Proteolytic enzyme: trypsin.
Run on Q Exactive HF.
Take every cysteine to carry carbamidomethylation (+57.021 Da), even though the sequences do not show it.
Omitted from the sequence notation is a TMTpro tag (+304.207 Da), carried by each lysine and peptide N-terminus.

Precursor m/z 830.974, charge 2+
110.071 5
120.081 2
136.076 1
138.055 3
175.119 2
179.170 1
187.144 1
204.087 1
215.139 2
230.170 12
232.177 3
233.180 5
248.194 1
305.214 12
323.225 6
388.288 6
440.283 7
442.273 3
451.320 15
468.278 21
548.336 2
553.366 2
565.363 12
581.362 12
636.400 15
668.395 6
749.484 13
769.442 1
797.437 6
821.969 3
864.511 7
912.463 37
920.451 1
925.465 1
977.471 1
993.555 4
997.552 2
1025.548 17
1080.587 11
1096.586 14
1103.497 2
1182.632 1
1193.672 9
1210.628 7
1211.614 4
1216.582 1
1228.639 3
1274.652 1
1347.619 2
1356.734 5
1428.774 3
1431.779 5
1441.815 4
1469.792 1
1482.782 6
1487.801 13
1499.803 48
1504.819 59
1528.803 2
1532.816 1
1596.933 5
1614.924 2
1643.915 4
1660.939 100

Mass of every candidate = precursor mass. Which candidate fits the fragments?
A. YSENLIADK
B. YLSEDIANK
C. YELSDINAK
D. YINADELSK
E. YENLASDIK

YLSEDIANK, candidate B. Totals of matched b and y ions: 4 for A, 16 for B, 10 for C, 6 for D and 4 for E.

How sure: 99%
Peak identities: 136.076 [immonium Y]; 305.214 [intact tag]; 440.283 [a1]; 451.320 [y1]; 468.278 [b1]; 548.336 [y2-NH3]; 553.366 [a2]; 565.363 [y2]; 581.362 [b2]; 636.400 [y3]; 668.395 [b3]; 749.484 [y4]; 769.442 [a4]; 797.437 [b4]; 821.969 [p-H2O^2+]; 864.511 [y5]; 912.463 [b5]; 993.555 [y6]; 997.552 [a6]; 1025.548 [b6]; 1080.587 [y7]; 1096.586 [b7]; 1182.632 [a8]; 1193.672 [y8]; 1210.628 [b8]; 1660.939 [p]